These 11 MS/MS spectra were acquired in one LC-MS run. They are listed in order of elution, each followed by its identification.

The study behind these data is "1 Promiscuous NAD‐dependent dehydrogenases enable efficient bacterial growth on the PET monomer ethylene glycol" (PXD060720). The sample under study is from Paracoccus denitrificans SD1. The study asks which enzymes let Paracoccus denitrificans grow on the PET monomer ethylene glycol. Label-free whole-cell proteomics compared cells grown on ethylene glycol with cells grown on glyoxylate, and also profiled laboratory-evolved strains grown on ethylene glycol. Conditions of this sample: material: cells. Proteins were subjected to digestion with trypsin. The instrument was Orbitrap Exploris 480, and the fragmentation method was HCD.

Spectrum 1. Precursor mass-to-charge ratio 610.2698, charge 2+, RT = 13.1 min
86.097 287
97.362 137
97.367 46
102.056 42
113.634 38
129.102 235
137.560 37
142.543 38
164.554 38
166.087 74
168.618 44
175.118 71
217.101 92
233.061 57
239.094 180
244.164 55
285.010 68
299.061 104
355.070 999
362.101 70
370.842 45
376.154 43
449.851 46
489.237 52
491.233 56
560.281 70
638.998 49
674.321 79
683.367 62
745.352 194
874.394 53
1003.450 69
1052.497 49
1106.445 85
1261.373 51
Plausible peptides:
* ICEEANAAQDR - 90%
From protein: Transcriptional regulator, GntR family (Pden_4265, A1B9Y5)
Labelled peaks: 86.097 = imm(L/I) | 102.056 = imm(E) | 175.118 = y(1) | 217.101 = b(2) | 362.101 = int CEE | 489.237 = y(4) | 560.281 = y(5) | 674.321 = y(6) | 745.352 = y(7) | 874.394 = y(8) | 1003.450 = y(9) | 1106.445 = y(10)

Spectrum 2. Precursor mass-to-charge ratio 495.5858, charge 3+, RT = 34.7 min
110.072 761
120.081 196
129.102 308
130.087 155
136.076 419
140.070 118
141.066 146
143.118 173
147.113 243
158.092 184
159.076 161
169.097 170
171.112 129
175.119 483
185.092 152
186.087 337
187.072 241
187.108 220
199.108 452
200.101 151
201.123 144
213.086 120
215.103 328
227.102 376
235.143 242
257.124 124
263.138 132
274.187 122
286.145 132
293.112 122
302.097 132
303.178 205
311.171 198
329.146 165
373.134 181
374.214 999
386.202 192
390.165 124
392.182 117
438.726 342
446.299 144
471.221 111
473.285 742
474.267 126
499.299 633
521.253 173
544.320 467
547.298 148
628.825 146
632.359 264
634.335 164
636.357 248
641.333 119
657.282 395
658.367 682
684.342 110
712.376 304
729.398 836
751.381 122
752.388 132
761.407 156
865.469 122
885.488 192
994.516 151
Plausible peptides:
* VDADAQGVANAVAQR - 99%
Calculated monoisotopic mass: 1483.7379 Da; Bonds covered: 10 of 14; From protein: DNA gyrase subunit B (gyrB, A1AZ36); Residues whose order the peaks leave open: V1-D2, A3-Q6
Labelled peaks: 158.092 = y(1)-NH3 | 175.119 = y(1) | 187.108 = a(2) | 215.103 = b(2) | 257.124 = int AQG | 302.097 = int DAD | 303.178 = y(2) | 373.134 = int DADA | 374.214 = y(3) | 473.285 = y(4) | 544.320 = y(5) | 641.333 = y(6)-NH3 | 657.282 = b(7) | 658.367 = y(6) | 684.342 = y(14)-H2O^2 | 712.376 = y(7)-NH3 | 729.398 = y(7) | 885.488 = y(9)

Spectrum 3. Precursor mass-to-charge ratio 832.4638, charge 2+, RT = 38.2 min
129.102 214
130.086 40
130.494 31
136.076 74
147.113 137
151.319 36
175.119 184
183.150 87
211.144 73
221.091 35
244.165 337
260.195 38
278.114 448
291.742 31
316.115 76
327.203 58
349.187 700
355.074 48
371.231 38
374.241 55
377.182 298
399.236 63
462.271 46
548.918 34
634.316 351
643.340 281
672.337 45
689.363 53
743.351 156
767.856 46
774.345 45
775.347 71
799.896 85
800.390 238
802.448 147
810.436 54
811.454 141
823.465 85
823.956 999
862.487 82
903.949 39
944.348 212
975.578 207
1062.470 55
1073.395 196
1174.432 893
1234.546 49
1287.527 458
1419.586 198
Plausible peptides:
* RLENLHVLPTSQTR - 90%
Calculated monoisotopic mass: 1662.9166 Da; Bonds covered: 4 of 13; From protein: Septum site-determining protein MinD (Pden_4712, A1BB79); Residues whose order the peaks leave open: R1-E3, N4-V7, P9-T13
Labelled peaks: 175.119 = y(1) | 399.236 = b(3) | 672.337 = y(6)-NH3 | 689.363 = y(6) | 802.448 = y(7) | 823.465 = parent-H2O^2 | 823.956 = parent-NH3^2 | 862.487 = b(7) | 975.578 = b(8)

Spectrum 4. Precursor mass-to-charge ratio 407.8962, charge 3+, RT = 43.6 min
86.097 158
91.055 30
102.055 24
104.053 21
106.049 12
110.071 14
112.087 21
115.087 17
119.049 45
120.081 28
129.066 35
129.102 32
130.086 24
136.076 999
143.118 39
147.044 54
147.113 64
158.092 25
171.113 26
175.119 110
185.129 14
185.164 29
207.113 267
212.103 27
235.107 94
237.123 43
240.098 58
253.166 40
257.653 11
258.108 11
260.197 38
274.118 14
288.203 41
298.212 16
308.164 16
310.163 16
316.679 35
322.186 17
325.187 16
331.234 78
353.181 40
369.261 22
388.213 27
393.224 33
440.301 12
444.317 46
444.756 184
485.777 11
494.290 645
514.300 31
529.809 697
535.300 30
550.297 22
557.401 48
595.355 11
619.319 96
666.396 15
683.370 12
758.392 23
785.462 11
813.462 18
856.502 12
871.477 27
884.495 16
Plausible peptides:
* YAVLRPEFAR - 99%
Calculated monoisotopic mass: 1220.6666 Da; Bonds covered: 7 of 9; From protein: Flagellin modification protein FlmD (Pden_0088, A1AY61); Residues whose order the peaks leave open: P6-E7, F8-A9
Labelled peaks: 86.097 = imm(L/I) | 102.055 = imm(E) | 112.087 = imm(R-NH3) | 120.081 = imm(F) | 136.076 = imm(Y) | 143.118 = int AV-CO | 158.092 = y(1)-NH3 | 171.113 = int AV | 175.119 = y(1) | 207.113 = a(2) | 235.107 = b(2) | 310.163 = y(5)^2 | 369.261 = int VLR | 388.213 = y(6)^2 | 393.224 = y(3) | 440.301 = int AVLR | 444.756 = y(7)^2 | 485.777 = y(8)-NH3^2 | 494.290 = y(8)^2 | 529.809 = y(9)^2 | 619.319 = y(5) | 758.392 = y(6)-NH3 | 871.477 = y(7)-NH3

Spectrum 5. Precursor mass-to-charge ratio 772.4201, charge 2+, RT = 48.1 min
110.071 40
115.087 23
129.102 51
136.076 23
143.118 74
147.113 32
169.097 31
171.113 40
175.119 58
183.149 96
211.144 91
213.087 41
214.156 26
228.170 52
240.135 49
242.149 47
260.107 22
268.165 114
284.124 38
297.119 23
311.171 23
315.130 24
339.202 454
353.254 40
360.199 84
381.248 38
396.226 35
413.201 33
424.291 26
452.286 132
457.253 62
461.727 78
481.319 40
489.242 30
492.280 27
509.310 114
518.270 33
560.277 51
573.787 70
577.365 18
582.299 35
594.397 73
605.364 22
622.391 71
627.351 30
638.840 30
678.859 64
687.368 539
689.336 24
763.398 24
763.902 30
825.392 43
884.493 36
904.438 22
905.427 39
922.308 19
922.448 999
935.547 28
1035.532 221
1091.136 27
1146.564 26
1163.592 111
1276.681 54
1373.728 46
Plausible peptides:
* GLPLQLPHQAEGQR - 99%
Calculated monoisotopic mass: 1542.8267 Da; Bonds covered: 10 of 13; From protein: DegT/DnrJ/EryC1/StrS aminotransferase (Pden_3557, A1B7Y3); Residues whose order the peaks leave open: G1-L2, H8-Q9, G12-Q13
Labelled peaks: 110.071 = imm(H) | 143.118 = a(2) | 171.113 = b(2) | 175.119 = y(1) | 183.149 = int LP-CO | 211.144 = int LP | 214.156 = int LQ-CO | 242.149 = int LQ | 268.165 = b(3) | 297.119 = int EGQ-H2O | 315.130 = int EGQ | 339.202 = int PLQ | 353.254 = a(4) | 360.199 = y(3) | 381.248 = b(4) | 413.201 = y(7)^2 | 452.286 = int LPLQ | 461.727 = y(8)^2 | 489.242 = y(4) | 492.280 = b(5)-NH3 | 509.310 = b(5) | 518.270 = y(9)^2 | 560.277 = y(5) | 573.787 = y(10)-NH3^2 | 582.299 = y(10)^2 | 594.397 = a(6) | 605.364 = b(6)-NH3 | 622.391 = b(6) | 638.840 = y(11)^2 | 678.859 = y(12)-NH3^2 | 687.368 = y(12)^2 | 763.902 = parent-NH3^2 | 825.392 = y(7) | 904.438 = y(8)-H2O | 905.427 = y(8)-NH3 | 922.448 = y(8) | 1035.532 = y(9) | 1146.564 = y(10)-NH3 | 1163.592 = y(10) | 1276.681 = y(11) | 1373.728 = y(12)

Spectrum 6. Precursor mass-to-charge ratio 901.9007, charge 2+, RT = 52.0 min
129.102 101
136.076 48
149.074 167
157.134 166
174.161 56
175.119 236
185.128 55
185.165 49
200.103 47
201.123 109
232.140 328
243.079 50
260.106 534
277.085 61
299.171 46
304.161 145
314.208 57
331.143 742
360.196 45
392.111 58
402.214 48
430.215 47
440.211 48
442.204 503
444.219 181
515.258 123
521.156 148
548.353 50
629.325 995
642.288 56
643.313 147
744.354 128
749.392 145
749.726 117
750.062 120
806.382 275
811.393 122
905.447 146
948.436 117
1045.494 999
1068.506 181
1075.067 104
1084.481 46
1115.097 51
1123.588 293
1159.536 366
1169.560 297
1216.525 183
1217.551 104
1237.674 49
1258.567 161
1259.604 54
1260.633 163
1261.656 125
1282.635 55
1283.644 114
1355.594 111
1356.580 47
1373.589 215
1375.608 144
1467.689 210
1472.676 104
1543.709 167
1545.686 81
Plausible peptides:
* M[Oxidation]EDEITYVYGAAPDGR - 99%
Calculated monoisotopic mass: 1801.7829 Da; Bonds covered: 12 of 15; From protein: TonB-dependent receptor (Pden_1368, A1B1S5); Residues whose order the peaks leave open: M1-E2, G10-A11, P13-D14
Labelled peaks: 136.076 = imm(Y) | 175.119 = y(1) | 200.103 = int GAA | 232.140 = y(2) | 277.085 = b(2) | 392.111 = b(3) | 444.219 = y(4) | 515.258 = y(5) | 521.156 = b(4) | 643.313 = y(7) | 806.382 = y(8) | 905.447 = y(9) | 1068.506 = y(10) | 1169.560 = y(11) | 1282.635 = y(12)

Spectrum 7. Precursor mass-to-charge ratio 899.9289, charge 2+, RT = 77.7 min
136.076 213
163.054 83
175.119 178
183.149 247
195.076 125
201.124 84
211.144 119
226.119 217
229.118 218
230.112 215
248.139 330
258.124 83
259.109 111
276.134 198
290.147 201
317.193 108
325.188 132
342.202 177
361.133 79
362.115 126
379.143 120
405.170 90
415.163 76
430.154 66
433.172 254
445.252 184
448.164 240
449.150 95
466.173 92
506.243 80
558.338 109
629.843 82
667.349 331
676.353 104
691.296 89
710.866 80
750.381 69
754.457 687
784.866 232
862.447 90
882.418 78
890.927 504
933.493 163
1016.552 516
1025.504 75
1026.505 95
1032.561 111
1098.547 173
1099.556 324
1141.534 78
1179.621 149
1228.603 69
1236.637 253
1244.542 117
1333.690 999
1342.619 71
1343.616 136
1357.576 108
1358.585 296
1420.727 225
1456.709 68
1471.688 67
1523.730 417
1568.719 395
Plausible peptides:
* QFCSPGYDFPVIQAAR - 90%
From protein: DUF4910 domain-containing protein (Pden_0089, A1AY62)
Labelled peaks: 136.076 = imm(Y) | 175.119 = y(1) | 248.139 = a(2) | 258.124 = b(2)-H2O | 259.109 = b(2)-NH3 | 276.134 = b(2) | 317.193 = y(3) | 361.133 = b(3)-H2O | 362.115 = b(3)-NH3 | 379.143 = b(3) | 433.172 = int PGYD | 445.252 = y(4) | 448.164 = b(4)-H2O | 449.150 = b(4)-NH3 | 466.173 = b(4) | 558.338 = y(5) | 667.349 = y(12)^2 | 710.866 = y(13)^2 | 754.457 = y(7) | 890.927 = parent-H2O^2 | 1016.552 = y(9) | 1179.621 = y(10) | 1236.637 = y(11) | 1333.690 = y(12) | 1420.727 = y(13) | 1523.730 = y(14)

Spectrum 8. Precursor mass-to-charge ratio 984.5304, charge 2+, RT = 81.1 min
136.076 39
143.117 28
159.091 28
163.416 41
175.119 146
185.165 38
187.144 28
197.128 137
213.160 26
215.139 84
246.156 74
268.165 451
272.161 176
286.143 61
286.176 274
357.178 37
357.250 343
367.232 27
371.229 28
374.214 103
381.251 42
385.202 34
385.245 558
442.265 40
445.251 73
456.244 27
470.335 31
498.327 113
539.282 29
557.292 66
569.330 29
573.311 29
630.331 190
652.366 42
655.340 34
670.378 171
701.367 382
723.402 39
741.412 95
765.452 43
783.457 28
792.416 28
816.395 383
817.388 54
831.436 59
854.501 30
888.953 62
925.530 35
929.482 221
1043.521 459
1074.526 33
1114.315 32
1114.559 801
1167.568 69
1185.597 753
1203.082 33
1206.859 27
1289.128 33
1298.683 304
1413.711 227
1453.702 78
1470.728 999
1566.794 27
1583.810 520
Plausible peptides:
* ITAVIGDLAANLDAGGAAGAAR - 99%
Calculated monoisotopic mass: 1967.0436 Da; Bonds covered: 18 of 21; From protein: Arginine biosynthesis bifunctional protein ArgJ (argJ, A1B590); Residues whose order the peaks leave open: I1-T2, G16-A17, G19-A20
Labelled peaks: 175.119 = y(1) | 185.165 = int VI-CO | 187.144 = a(2) | 197.128 = b(2)-H2O | 213.160 = int VI | 215.139 = b(2) | 246.156 = y(2) | 268.165 = b(3)-H2O | 272.161 = int TAV | 286.176 = b(3) | 357.178 = int GDLA | 357.250 = a(4) | 367.232 = b(4)-H2O | 374.214 = y(4) | 385.245 = b(4) | 445.251 = y(5) | 456.244 = y(11)-H2O^2 | 470.335 = a(5) | 498.327 = b(5) | 573.311 = y(7) | 630.331 = y(8) | 652.366 = b(7)-H2O | 670.378 = b(7) | 701.367 = y(9) | 765.452 = b(8)-H2O | 783.457 = b(8) | 792.416 = y(18)^2 | 816.395 = y(10) | 854.501 = b(9) | 925.530 = b(10) | 929.482 = y(11) | 1043.521 = y(12) | 1114.559 = y(13) | 1185.597 = y(14) | 1298.683 = y(15) | 1413.711 = y(16) | 1453.702 = y(17)-NH3 | 1470.728 = y(17) | 1566.794 = y(18)-NH3 | 1583.810 = y(18)

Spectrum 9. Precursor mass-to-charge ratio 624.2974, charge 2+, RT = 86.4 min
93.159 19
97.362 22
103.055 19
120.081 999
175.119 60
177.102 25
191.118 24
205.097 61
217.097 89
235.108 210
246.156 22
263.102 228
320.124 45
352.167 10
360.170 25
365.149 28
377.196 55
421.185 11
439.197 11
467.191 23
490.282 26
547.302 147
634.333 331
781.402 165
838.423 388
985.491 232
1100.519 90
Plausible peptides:
* FDFGFSGIMAR - 99%
Calculated monoisotopic mass: 1246.5805 Da; Bonds covered: 10 of 10; From protein: MSP domain-containing protein (Pden_0028, A1AY01); Residues whose order the peaks leave open: none
Labelled peaks: 120.081 = imm(F) | 175.119 = y(1) | 177.102 = int FG-CO | 205.097 = int FG | 235.108 = a(2) | 246.156 = y(2) | 263.102 = b(2) | 320.124 = int DFG | 352.167 = int FGF | 360.170 = y(3)-NH3 | 377.196 = y(3) | 439.197 = a(4) | 467.191 = b(4) | 490.282 = y(4) | 547.302 = y(5) | 634.333 = y(6) | 781.402 = y(7) | 838.423 = y(8) | 985.491 = y(9) | 1100.519 = y(10)

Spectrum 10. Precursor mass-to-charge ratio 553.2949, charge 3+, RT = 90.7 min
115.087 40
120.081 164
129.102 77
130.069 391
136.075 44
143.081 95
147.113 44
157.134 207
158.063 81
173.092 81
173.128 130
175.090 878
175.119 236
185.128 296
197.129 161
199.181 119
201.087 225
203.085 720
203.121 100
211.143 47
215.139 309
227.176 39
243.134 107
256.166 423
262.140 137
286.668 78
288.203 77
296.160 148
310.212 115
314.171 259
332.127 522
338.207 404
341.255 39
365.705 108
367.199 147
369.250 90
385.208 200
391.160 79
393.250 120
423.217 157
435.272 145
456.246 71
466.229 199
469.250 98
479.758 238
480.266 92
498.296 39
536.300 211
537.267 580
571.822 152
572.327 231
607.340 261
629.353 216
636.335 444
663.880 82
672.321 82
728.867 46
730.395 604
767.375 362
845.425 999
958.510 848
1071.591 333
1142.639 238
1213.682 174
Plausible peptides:
* MAEIAALLDTGHFIR - 99%
Calculated monoisotopic mass: 1656.8658 Da; Bonds covered: 13 of 14; From protein: ATPase (Pden_4498, A1BAL8); Residues whose order the peaks leave open: M1-A2
Labelled peaks: 115.087 = int AA-CO | 120.081 = imm(F) | 143.081 = int AA | 157.134 = int IA-CO | 173.092 = int AE-CO | 175.090 = a(2) | 175.119 = y(1) | 185.128 = int IA | 199.181 = int LL-CO | 201.087 = int AE | 203.085 = b(2) | 215.139 = int EI-CO | 227.176 = int LL | 243.134 = int EI | 256.166 = int IAA | 286.668 = y(4)^2 | 288.203 = y(2) | 296.160 = int AEI-H2O | 314.171 = int AEI | 332.127 = b(3) | 365.705 = y(6)^2 | 369.250 = int IAAL | 385.208 = int AEIA | 423.217 = y(7)^2 | 435.272 = y(3) | 479.758 = y(8)^2 | 536.300 = y(9)^2 | 571.822 = y(10)^2 | 572.327 = y(4) | 607.340 = y(11)^2 | 629.353 = y(5) | 663.880 = y(12)^2 | 730.395 = y(6) | 845.425 = y(7) | 958.510 = y(8) | 1071.591 = y(9) | 1142.639 = y(10)

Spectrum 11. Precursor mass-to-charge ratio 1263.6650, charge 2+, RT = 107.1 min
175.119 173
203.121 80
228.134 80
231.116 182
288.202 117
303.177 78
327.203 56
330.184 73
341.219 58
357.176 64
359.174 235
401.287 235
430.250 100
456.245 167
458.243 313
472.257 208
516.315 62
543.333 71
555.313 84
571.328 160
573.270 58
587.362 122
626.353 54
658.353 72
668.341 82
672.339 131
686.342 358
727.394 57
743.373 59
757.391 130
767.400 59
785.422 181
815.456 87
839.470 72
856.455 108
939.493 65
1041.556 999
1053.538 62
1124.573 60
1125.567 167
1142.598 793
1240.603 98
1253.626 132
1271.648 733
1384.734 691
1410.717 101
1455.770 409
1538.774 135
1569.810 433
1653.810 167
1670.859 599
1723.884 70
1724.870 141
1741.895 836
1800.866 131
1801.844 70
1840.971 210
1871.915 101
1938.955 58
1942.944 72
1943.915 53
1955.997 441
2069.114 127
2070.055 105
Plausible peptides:
* VMVGAIDVATNAIETPEEVADILR - 99%
Calculated monoisotopic mass: 2525.3047 Da; Bonds covered: 17 of 23; From protein: Methionine synthase (B12-independent) (Pden_1355, A1B1R3); Residues whose order the peaks leave open: V1-M2, G4-A5, E14-T15, P16-E17, E18-A20
Labelled peaks: 175.119 = y(1) | 203.121 = a(2) | 228.134 = int VGA | 231.116 = b(2) | 288.202 = y(2) | 330.184 = b(3) | 341.219 = int VGAI | 357.176 = int GAID | 359.174 = int MVGA | 401.287 = y(3) | 430.250 = a(5) | 458.243 = b(5) | 516.315 = y(4) | 543.333 = a(6) | 571.328 = b(6) | 668.341 = b(7)-H2O | 785.422 = b(8) | 815.456 = y(7) | 856.455 = b(9) | 939.493 = b(10)-H2O | 1041.556 = y(9) | 1053.538 = b(11)-H2O | 1124.573 = b(12)-H2O | 1125.567 = b(12)-NH3 | 1142.598 = b(12) | 1253.626 = y(11)-H2O | 1271.648 = y(11) | 1455.770 = y(13) | 1569.810 = y(14) | 1670.859 = y(15) | 1723.884 = y(16)-H2O | 1724.870 = y(16)-NH3 | 1741.895 = y(16) | 1840.971 = y(17) | 1938.955 = y(18)-NH3 | 1955.997 = y(18)